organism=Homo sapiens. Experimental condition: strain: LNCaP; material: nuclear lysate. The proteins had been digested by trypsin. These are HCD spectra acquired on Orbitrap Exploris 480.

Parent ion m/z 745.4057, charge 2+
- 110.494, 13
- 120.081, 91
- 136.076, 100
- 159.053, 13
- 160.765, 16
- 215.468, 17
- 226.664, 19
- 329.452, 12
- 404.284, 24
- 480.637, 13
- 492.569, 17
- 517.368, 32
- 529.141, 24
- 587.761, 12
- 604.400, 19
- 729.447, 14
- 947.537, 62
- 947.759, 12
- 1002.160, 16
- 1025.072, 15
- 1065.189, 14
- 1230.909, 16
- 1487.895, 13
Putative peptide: (+304.21)-VLSLDDYFIT, probability 0.55
Observed mass: 1488.797 Da
Fragment assignments: imm. Y at 136.076, imm. F at 120.081, b6+ at 947.537, b2+ at 517.368, b1+ at 404.284, b3+ at 604.400